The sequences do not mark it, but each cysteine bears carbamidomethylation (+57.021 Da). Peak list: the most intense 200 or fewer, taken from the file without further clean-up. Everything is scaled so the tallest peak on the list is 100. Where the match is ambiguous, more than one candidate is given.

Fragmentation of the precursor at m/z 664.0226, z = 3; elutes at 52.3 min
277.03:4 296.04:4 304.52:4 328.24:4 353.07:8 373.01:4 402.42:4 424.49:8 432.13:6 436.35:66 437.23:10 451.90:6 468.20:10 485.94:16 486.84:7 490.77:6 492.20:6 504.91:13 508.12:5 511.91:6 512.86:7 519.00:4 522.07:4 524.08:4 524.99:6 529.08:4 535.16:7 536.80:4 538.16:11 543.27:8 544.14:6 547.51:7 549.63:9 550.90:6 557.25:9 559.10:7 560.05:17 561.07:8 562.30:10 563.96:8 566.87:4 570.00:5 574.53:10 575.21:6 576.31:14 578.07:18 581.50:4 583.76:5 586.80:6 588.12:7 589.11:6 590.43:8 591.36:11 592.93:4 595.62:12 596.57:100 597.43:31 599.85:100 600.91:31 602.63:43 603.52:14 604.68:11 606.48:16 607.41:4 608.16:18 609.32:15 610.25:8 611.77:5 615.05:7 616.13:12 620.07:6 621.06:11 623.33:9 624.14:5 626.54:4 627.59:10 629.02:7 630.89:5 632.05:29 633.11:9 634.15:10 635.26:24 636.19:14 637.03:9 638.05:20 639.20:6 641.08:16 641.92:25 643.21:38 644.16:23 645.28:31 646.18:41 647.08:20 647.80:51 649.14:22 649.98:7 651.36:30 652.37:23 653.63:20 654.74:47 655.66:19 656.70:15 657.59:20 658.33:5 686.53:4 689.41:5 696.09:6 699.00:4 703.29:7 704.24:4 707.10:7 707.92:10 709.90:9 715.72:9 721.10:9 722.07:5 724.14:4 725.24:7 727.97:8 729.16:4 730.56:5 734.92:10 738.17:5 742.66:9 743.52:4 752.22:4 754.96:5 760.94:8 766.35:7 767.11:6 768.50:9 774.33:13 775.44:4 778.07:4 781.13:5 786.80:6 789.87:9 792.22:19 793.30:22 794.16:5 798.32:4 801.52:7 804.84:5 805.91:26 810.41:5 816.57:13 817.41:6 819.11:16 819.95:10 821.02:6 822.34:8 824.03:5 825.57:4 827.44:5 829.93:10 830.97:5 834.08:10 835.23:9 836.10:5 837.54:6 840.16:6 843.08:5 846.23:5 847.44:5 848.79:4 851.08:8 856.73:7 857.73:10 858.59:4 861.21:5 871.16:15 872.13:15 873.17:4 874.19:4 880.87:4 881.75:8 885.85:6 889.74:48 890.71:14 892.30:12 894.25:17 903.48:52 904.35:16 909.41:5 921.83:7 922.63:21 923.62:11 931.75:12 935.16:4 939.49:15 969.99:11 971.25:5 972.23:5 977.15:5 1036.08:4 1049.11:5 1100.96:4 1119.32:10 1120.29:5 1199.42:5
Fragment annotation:
599.85 → y12^2+
436.35 → b10-H2O^2+ or y9^2+
903.48 → y19^2+
635.26 → y13^2+ or b14-H2O^2+
922.63 → b20^2+
774.33 → y8 or b9-H2O
715.72 → b16^2+
Ranking:
1) ALPAPAEAAPETPAAAETALK (99%)
Theoretical neutral mass: 1989.0419 Da
Explained intensity: 12%
Cleavages seen: 4 of 20
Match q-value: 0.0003
Order taken from the database: A1-L2, P3-A9, P10-A16, E17-L20

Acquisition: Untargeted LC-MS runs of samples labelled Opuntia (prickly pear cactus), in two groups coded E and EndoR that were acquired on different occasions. Proteins were cut into peptides with trypsin. Fragmentation technique: CID. Expect fragment mass errors of up to 0.5 m/z.